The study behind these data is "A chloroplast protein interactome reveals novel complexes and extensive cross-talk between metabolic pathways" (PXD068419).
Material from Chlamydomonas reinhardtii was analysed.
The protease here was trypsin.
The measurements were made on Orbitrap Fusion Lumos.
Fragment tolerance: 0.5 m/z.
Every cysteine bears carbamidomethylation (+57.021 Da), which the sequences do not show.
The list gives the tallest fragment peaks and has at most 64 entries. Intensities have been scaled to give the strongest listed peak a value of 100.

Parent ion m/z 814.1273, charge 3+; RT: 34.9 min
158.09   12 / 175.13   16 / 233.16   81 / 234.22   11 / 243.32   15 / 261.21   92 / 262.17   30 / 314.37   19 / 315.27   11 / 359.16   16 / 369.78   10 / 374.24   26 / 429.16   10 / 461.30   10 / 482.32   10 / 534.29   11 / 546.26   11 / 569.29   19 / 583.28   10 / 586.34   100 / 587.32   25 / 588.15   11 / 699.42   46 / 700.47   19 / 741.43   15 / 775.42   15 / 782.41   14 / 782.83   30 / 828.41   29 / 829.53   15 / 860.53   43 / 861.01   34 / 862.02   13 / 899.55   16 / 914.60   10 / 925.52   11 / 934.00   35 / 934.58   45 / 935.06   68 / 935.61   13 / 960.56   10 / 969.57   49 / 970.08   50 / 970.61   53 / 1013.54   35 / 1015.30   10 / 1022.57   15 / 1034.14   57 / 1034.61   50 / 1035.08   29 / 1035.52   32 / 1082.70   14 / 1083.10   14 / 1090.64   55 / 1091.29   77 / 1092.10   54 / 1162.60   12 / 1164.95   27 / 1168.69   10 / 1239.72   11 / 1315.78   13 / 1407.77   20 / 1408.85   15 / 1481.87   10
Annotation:
* 175.13 = y1 +R
* 262.17 = y2 +S
* 586.34 = y5 +PLN
* 699.42 = y6 +L
* 828.41 = y7 +E
* 899.55 = y8 +A
* 1013.54 = y9 +N
* 1239.72 = y11 +LL
* 1407.77 = y13 +PA
* 782.83 = y14 2+ +R
* 860.53 = y16 2+ +GV
* 934.00 = y17 2+ +F
* 969.57 = y18 2+ +A
* 1034.14 = y19 2+ +E
* 261.21 = b2 +LF
* 374.24 = b3 +L
* 158.09 = y1-NH3
* 359.16 = y3-NH3
* 569.29 = y5-NH3
* 960.56 = y18-H2O 2+
* 233.16 = a2
* 587.32 = y5 13C
* 700.47 = y6 13C
* 829.53 = y7 13C
* 1408.85 = y13 13C
Assignment: LFLEAFGVRPALLNAELPLNSR [almost certain]
Error: -1.5 ppm; Intensity explained: 48%; Bonds covered: 15 of 21; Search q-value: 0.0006; Protein match: RNA helicase (CHLRE_12g526850v5, A0A2K3D4J1); Position in protein: 297-318; Organism: Chlamydomonas reinhardtii; Precursor neutral mass: 2439.360 Da; Order not shown by the fragments: L1-F2, G7-V8, P10-A11, P18-N20